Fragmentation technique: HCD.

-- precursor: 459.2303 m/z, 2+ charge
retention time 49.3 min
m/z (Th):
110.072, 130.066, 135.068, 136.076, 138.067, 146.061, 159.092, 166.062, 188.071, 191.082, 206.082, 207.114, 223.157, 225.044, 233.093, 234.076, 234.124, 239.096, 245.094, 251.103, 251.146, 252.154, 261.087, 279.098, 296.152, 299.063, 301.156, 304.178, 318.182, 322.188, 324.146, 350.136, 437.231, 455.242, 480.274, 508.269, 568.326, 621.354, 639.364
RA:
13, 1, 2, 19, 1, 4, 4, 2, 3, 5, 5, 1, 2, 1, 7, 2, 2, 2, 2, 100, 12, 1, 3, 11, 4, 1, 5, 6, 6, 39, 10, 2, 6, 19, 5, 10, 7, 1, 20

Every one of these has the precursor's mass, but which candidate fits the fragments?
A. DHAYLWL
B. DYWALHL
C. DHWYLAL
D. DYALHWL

(D)
The b and y ions that match come to 1 for A, 2 for B, 0 for C and 6 for D.

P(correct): 0.95
Annotation:
110.072 imm(H)
136.076 imm(Y)
159.092 imm(W)
251.103 a(2)
261.087 b(2)-H2O
279.098 b(2)
296.152 internal-HW-CO
318.182 y(2)
322.188 internal-ALH
324.146 internal-HW
350.136 b(3)
437.231 y(3)-H2O
455.242 y(3)
508.269 internal-ALHW
568.326 y(4)
639.364 y(5)